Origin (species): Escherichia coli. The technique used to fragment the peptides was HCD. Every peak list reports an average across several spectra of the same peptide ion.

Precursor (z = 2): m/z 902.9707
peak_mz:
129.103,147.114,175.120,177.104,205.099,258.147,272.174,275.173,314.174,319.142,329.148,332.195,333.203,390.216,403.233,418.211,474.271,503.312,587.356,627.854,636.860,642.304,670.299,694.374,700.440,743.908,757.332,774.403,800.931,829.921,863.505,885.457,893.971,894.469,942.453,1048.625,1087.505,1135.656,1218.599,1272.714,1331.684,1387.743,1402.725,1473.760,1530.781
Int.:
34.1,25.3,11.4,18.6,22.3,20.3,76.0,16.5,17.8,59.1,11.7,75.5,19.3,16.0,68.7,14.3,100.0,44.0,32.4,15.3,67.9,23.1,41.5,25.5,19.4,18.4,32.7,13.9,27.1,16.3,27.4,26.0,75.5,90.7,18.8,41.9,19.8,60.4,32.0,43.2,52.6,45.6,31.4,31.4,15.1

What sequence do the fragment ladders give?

The precursor m/z of 902.9707 at charge 2+ translates to a neutral mass of 1803.927 Da.

y-ion series, C-terminus onward, starting at 19.018 (water plus a proton):
y1 147.114: +128.096 = K
y2 275.173: +128.059 = Q
y3 332.195: +57.022 = G
y4 403.233: +71.038 = A
y5 474.271: +71.038 = A
y6 587.356: +113.085 = L/I
y7 700.440: +113.084 = L/I
y8 863.505: +163.065 = Y
y10 1048.625: +185.120 = possibly G + K (order not shown)
y11 1135.656: +87.031 = S
y12 1272.714: +137.058 = H
y13 1387.743: +115.029 = D
From the last y ion to the whole peptide (MH+): 417.19 = a gap that this step does not resolve

Here is the b series, read from the N-terminus and starting from a proton (1.007):
b2 205.099: +204.092 = possibly F + G (order not shown)
b3 319.142: +114.043 = N
b4 418.211: +99.069 = V
b6 670.299: +252.088 = possibly D + H (order not shown)
b7 757.332: +87.033 = S
b9 942.453: +185.121 = possibly G + K (order not shown)
b11 1218.599: +276.146 = possibly L/I + Y (order not shown)
b12 1331.684: +113.085 = L/I
b13 1402.725: +71.041 = A
b14 1473.760: +71.035 = A
b15 1530.781: +57.021 = G
Going from the last b ion to the whole peptide (MH+ minus water): 256.14 = possibly K + Q (order not shown)

Putting the steps together: <204.092>NVDHS<185.121>YLLAAGQK. This is not a full sequence. Mass does not tell L from I, so L stands for either.

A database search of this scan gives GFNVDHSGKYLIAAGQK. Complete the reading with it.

- GF: calculated 204.090, observed 204.092
- GK: calculated 185.116, observed 185.121
Peptide mass: 1803.927 Da (calculated).

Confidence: 99%
Annotation: y1 147.114; y2 275.173; y3 332.195; y4 403.233; y5 474.271; y6 587.356; y7 700.440; y8 863.505; y10 1048.625; y11 1135.656; y12 1272.714; y12++ 636.860; y13 1387.743; y13++ 694.374; y14++ 743.908; y15++ 800.931; b2 205.099; b3 319.142; b4 418.211; b6 670.299; b7 757.332; b9 942.453; b11 1218.599; b12 1331.684; b13 1402.725; b14 1473.760; b15 1530.781; b16++ 829.921; y1-H2O 129.103; y2-NH3 258.147; y12-H2O++ 627.854; b10-H2O 1087.505; a2 177.104; a4 390.216; a6 642.304; prec-H2O++ 893.971; prec-NH3++ 894.469; int. NVD 329.148; y3 isotope 333.203